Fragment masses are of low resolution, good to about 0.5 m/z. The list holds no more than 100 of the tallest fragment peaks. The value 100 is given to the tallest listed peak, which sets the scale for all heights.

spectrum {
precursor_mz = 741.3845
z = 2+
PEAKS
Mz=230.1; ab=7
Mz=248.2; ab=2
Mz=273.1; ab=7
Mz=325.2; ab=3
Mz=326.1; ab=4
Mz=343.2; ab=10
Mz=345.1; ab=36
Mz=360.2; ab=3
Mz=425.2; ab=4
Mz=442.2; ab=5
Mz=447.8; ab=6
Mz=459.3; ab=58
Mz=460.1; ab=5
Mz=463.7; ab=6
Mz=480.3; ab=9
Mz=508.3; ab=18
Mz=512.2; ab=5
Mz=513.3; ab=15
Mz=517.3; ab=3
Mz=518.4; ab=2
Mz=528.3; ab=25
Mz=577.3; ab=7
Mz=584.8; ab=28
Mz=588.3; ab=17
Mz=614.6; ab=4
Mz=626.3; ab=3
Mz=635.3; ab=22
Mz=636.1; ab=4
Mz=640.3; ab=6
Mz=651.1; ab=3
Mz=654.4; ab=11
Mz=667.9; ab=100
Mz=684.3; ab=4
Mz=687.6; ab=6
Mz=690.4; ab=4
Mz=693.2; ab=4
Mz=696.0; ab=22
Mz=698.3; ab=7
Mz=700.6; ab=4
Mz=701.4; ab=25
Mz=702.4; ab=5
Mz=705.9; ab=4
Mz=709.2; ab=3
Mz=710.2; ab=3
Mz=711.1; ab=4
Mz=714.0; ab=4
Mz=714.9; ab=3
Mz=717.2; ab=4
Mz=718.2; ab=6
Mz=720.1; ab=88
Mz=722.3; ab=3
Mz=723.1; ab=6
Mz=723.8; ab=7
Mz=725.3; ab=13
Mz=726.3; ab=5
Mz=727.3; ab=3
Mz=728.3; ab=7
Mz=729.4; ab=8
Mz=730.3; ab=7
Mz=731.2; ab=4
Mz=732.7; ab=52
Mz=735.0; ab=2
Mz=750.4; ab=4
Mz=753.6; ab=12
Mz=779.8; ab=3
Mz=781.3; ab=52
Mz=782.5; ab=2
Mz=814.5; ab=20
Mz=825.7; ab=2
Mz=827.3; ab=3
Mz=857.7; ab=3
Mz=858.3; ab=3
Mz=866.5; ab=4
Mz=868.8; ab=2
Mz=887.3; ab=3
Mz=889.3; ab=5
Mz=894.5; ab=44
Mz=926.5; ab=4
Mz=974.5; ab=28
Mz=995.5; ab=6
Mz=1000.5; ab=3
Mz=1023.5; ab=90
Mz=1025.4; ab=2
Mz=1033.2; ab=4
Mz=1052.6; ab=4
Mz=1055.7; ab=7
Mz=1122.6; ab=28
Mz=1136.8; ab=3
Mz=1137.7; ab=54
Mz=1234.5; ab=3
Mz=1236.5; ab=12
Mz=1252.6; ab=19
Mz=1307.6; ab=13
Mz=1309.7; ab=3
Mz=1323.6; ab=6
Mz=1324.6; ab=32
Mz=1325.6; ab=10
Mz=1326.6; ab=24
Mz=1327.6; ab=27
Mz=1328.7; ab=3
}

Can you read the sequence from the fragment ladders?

The neutral mass calculated from the precursor m/z 741.3845 and charge 2+ is 1480.754 Da.

We read the y series from the C-terminus, starting from water plus a proton (19.018):
y(n) 360.2: +341.2 = an unassigned stretch
y(n) 459.3: +99.1 = V
y(n) 588.3: +129.0 = E
y(n) 701.4: +113.1 = L/I
y(n) 814.5: +113.1 = L/I
y(n) 974.5: +160.0 = C(+57.02)
y(n) 1137.7: +163.2 = Y
Interval from the last y ion to the full peptide (MH+): 344.1 = D with the terminal +229.16

b series, read from the N-terminus, starting from a proton (1.007):
b1 345.1: +344.1 = D with the terminal +229.16
b2 508.3: +163.2 = Y
b4 781.3: +273.0 = a gap that may be C(+57.02) + L/I, or S + W (this step gives no order)
b5 894.5: +113.2 = L/I
b6 1023.5: +129.0 = E
b7 1122.6: +99.1 = V
b8 1236.5: +113.9 = N
b9 1307.6: +71.1 = A
MH+ minus water minus the last b ion: 156.2 = R

Answer: the peptide is [TMT6plex]-DYC[Carbamidomethyl]IIEVNAR, with calculated mass 1480.755 Da. Note that the steps do not separate L from I.

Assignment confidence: 99%
Annotation: b_6 = 1023.5 | y_4 = 459.3 | y_9 = 1137.7 | precursor-H2O++ = 732.7 | b_4 = 781.3 | b_5 = 894.5 | b_1 = 345.1 | b_7 = 1122.6 | y_8 = 974.5 | y_6 = 701.4 | y_7 = 814.5 | b_2 = 508.3 | y_5 = 588.3 | b_9 = 1307.6 | b_8 = 1236.5 | y_3-NH3 = 343.2 | a_2 = 480.3 | a_6 = 995.5 | a_3 = 640.3 | y_4 13C = 460.1 | y_6 13C = 702.4 | a_5 = 866.5 | y_3 = 360.2 | b_4 13C = 782.5